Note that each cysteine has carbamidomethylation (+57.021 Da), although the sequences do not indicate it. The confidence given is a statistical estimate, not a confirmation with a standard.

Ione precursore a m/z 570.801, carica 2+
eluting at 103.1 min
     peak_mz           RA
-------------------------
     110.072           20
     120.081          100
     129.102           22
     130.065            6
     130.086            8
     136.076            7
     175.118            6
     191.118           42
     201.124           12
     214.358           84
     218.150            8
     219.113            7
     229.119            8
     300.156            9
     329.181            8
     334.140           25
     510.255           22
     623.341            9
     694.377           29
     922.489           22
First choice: FADIALYEAK [high, 99%]
Formula: C54H81N11O16 | Calculated monoisotopic mass: 1139.5863 Da | Share of listed intensity explained: 74% | Backbone bonds with an ion: 6 of 9 | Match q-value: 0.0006 | From protein: Sensory box/ggdef family protein (NAMH_1316, B9L5S2) | Residues: 374-383 | Precursor neutral mass: 1139.587 Da
Assigned peaks:
y2+: 218.15
y4+: 510.26
y5+: 623.34
y6+: 694.38
y8+: 922.49
b2+: 219.11
b3+: 334.14
y1-H2O+: 129.10
y1-NH3+: 130.09
y2-NH3+: 201.12
y3-H2O+: 329.18
a2+: 191.12
int. DI: 229.12
int. ADI: 300.16
immonium F: 120.08
immonium Y: 136.08

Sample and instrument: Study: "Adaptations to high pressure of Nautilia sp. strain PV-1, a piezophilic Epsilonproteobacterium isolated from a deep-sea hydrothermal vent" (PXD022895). Material from Nautilia sp. PV-1 was analysed. The sample: strain: PV-1; material: cells; genome: NZ_CP026530. The digest was prepared with trypsin. Source instrument: Q Exactive HF.